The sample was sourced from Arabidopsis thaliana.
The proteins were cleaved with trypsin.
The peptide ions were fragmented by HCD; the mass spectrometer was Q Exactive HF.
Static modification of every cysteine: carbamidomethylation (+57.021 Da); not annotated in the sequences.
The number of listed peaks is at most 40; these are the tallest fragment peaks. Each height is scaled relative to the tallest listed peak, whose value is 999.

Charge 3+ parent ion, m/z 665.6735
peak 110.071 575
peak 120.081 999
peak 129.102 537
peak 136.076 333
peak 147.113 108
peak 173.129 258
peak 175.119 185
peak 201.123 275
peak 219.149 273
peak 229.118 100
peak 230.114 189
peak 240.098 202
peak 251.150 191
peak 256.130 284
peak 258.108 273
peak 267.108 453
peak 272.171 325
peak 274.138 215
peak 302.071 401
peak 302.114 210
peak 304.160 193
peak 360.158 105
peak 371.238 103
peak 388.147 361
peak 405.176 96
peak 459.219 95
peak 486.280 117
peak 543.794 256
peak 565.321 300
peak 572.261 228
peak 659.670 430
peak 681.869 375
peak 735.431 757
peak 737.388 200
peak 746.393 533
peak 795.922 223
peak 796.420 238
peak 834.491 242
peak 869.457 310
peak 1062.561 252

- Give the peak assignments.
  {"175.119": "y1", "272.171": "y2", "371.238": "y3", "565.321": "y5", "735.431": "y7", "834.491": "y8", "486.280": "y9^2", "543.794": "y10^2", "681.869": "y12^2", "746.393": "y13^2", "795.922": "y14^2", "869.457": "y15^2", "258.108": "b2", "405.176": "b3", "737.388": "y13-18^2", "240.098": "b2-18", "388.147": "b3-17", "572.261": "b9-18^2", "230.114": "a2", "659.670": "parent-18^3", "201.123": "int(VE-28)", "229.118": "int(VE)", "110.071": "imm H", "120.081": "imm F", "136.076": "imm Y", "796.420": "y14^2 isotope"}

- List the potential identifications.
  {"QEFVEYLDHVGLGHVPR": 0.99}

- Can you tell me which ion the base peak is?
  The ion imm F gives the peak at m/z 120.081; it corresponds to the immonium ion of phenylalanine.

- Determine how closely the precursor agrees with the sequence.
  Calculated m/z 665.6743 implies an error of -1.2 ppm.